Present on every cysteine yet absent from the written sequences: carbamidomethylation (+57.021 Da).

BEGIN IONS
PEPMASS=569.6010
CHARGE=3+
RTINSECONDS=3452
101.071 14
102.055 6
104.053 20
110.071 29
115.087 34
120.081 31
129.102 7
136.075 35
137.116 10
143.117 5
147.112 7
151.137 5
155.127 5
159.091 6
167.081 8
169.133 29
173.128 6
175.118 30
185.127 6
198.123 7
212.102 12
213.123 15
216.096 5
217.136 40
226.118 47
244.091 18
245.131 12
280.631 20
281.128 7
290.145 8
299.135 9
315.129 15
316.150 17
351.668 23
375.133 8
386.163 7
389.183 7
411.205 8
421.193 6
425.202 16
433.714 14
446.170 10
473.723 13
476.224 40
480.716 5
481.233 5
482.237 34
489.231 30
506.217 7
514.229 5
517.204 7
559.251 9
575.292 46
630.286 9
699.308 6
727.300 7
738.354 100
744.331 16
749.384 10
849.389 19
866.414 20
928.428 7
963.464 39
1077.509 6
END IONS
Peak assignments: [(175.118, "y1+ +R"), (290.145, "y2+ +D"), (476.224, "y3+ +W"), (575.292, "y4+ +V"), (738.354, "y5+ +Y"), (866.414, "y6+ +Q"), (433.714, "y6++"), (963.464, "y7+ +P"), (482.237, "y7++"), (1077.509, "y8+ +N"), (245.131, "b2+ +IM"), (559.251, "b5+ +DQA"), (630.286, "b6+ +A"), (744.331, "b7+ +N"), (849.389, "y6-NH3+"), (425.202, "y6-NH3++"), (473.723, "y7-NH3++"), (727.300, "b7-NH3+"), (217.136, "a2+"), (198.123, "internal-PQ-CO"), (212.102, "internal-NP"), (216.096, "internal-DQ-CO"), (226.118, "internal-PQ"), (244.091, "internal-DQ"), (315.129, "internal-DQA"), (375.133, "internal-MDQ"), (386.163, "internal-DQAA"), (389.183, "internal-PQY"), (446.170, "internal-MDQA"), (101.071, "Q immonium"), (104.053, "M immonium"), (136.075, "Y immonium"), (159.091, "W immonium")]
Likeliest peptide: IMDQAANPQYVWDR, 0.99
Molecular formula: C75H111N21O23S; Mass error: -4.1 ppm; Bonds covered: 10 of 13; Order not fixed by the main ion series: I1-M2, D3-A5

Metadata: Origin (species): Homo sapiens. Recorded for this sample: extract: whole proteome; method: triplex SILAC (light/medium/heavy), basic reversed-phase fractionation, Q Exactive; silac mix: light lenalidomide 1 uM, medium lenalidomide 10 uM, heavy DMSO; fraction: 07. Digestion was done with trypsin. Frag. method: HCD.